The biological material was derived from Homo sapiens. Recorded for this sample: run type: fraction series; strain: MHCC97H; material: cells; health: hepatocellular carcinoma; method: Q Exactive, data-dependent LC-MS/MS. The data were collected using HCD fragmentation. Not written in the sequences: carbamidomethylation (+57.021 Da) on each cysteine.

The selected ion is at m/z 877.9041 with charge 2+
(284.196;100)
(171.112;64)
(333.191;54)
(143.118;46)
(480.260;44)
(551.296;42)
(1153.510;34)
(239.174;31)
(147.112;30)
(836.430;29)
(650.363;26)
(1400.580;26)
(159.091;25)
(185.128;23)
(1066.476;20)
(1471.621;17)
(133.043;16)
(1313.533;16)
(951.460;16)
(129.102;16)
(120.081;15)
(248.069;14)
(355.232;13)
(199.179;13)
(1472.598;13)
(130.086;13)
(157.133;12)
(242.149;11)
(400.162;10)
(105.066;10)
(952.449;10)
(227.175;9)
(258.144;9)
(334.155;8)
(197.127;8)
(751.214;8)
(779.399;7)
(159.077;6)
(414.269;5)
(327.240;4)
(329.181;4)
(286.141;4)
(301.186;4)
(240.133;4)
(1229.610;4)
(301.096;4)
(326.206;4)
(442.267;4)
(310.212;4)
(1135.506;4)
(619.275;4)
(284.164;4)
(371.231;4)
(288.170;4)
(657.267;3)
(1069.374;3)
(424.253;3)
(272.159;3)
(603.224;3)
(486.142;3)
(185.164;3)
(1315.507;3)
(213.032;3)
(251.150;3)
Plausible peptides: {"GLLASCSDDGEVAFWK": "99%"}
PTMs: only the fixed ones
Molecular formula: C77H115N19O26S
Mass error: -2.6 ppm
Cleavages seen: 14 of 15
Protein match: Probable cytosolic iron-sulfur protein assembly protein CIAO1 (CIAO1, O76071)
Species: Homo sapiens
Measured neutral mass: 1753.794 Da
Order not fixed by the main ion series: G1-L2
What each peak is: 120.081 Imm-F; 129.102 y1-H2O; 130.086 y1-NH3; 133.043 Imm-C(cam); 143.118 a2; 147.112 y1; 157.133 internal LA-CO; 159.077 internal AS; 159.091 Imm-W; 171.112 b2; 185.128 internal LA; 199.179 internal LL-CO; 227.175 internal LL; 248.069 internal SC; 272.159 internal LAS; 284.196 b3; 286.141 internal GEV; 327.240 a4; 333.191 y2; 334.155 internal FW; 355.232 b4; 414.269 a5; 424.253 b5-H2O; 442.267 b5; 480.260 y3; 551.296 y4; 650.363 y5; 657.267 y11++; 779.399 y6; 836.430 y7; 951.460 y8; 1066.476 y9; 1135.506 y10-H2O; 1153.510 y10; 1313.533 y11; 1400.580 y12; 1471.621 y13